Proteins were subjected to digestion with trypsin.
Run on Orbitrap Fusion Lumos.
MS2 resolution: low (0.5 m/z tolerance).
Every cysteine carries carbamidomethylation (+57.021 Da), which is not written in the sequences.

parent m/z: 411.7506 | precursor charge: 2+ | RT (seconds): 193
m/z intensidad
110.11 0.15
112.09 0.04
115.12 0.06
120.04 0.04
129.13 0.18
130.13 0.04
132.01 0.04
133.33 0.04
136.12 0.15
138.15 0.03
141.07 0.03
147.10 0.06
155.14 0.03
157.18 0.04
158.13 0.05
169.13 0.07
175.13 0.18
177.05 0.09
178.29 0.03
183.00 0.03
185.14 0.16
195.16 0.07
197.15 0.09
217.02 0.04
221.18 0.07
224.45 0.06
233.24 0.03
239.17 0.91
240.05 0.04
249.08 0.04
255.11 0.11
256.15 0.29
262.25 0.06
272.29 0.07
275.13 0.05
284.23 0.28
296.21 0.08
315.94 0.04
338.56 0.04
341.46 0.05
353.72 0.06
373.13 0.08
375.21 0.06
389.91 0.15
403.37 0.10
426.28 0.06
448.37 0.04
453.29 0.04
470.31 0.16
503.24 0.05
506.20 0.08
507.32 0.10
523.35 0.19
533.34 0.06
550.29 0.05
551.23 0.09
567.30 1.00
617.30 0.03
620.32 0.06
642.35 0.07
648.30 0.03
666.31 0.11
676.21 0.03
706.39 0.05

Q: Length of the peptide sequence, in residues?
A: Residue count: 7.

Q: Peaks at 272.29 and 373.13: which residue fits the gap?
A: A gap of 100.84 fits threonine (T), residue mass 101.05.

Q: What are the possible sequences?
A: VRPPTPR - almost certain

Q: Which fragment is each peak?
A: {"y(5)": 567.30, "b(2)-NH3": 239.17, "b(2)": 256.15, "y(5)++": 284.23, "a(5)": 523.35, "y(1)": 175.13, "y(4)": 470.31, "y(2)-NH3": 255.11, "b(5)": 551.23, "y(3)": 373.13, "y(2)": 272.29, "b(5)-H2O": 533.34, "y(5)-NH3": 550.29, "y(6)-NH3": 706.39, "b(6)": 648.30}

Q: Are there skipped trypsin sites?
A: No missed sites.

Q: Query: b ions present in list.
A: b2, b5 and b6.